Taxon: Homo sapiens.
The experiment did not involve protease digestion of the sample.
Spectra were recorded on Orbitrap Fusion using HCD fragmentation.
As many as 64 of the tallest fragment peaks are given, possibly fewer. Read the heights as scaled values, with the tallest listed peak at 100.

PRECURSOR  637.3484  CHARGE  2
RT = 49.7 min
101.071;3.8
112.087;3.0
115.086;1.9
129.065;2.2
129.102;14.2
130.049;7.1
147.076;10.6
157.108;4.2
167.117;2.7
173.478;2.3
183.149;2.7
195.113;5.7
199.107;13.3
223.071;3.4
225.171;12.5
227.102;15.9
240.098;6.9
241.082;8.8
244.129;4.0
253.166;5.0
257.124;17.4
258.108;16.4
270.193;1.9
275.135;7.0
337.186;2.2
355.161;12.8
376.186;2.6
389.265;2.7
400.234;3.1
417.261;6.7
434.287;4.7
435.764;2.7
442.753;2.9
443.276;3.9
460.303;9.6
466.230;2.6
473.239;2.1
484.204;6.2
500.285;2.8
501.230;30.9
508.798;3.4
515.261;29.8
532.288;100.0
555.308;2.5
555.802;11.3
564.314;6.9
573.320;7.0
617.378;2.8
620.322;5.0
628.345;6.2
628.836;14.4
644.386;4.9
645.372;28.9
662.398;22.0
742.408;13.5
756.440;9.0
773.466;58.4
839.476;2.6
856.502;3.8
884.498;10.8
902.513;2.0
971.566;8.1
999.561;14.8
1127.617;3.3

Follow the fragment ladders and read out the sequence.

The neutral mass is 1272.682 Da for the 2+ precursor at m/z 637.3484.

y series, C-terminal residue first, counted from water plus a proton (19.018):
y1 147.076: +128.058 = Q
y2 275.135: +128.059 = Q
y4 501.230: +226.095 = a gap that fits E + P (order open)
y6 742.408: +241.178 = a gap that fits K + L/I (order open)
From the last y ion to the intact peptide (MH+): 531.28 = unidentified residues

With a proton (1.007) as the starting point, the b ladder from the N-terminus reads:
b2 270.193: +269.186 = a gap that fits L/I + R (order open)
b3 417.261: +147.068 = F
b4 532.288: +115.027 = D
b5 645.372: +113.084 = L/I
b6 773.466: +128.094 = K
b8 999.561: +226.095 = a gap that fits E + P (order open)
b9 1127.617: +128.056 = Q
Step from the last b ion to MH+ less water: 128.06 = Q

That gives <gap 269.186>FDLK<gap 226.095>QQ; these steps do not settle the rest. Any L could be I.

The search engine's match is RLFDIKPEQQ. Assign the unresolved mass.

Gap 269.186 -> RL (269.185)
Gap 226.095 -> PE (226.095)
Total: 1272.683 Da calculated, 1272.682 Da from the precursor.

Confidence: confident, 99%
Marked peaks: Q immonium = 101.071; R-NH3 immonium = 112.087; y1-H2O = 129.065; y1-NH3 = 130.049; y1 = 147.076; int. PE-CO = 199.107; int. PE = 227.102; b2-NH3 = 253.166; y2-H2O = 257.124; y2-NH3 = 258.108; b2 = 270.193; y2 = 275.135; int. PEQ = 355.161; int. LFD = 376.186; a3 = 389.265; b3-NH3 = 400.234; b3 = 417.261; b7^2 = 435.764; y4-NH3 = 484.204; b8^2 = 500.285; y4 = 501.230; b4-NH3 = 515.261; b4 = 532.288; b9-H2O^2 = 555.308; b9-NH3^2 = 555.802; b9^2 = 564.314; a5 = 617.378; precursor-H2O^2 = 628.345; precursor-NH3^2 = 628.836; b5 = 645.372; y6 = 742.408; b6-NH3 = 756.440; b6 = 773.466; a8 = 971.566; b8 = 999.561; b9 = 1127.617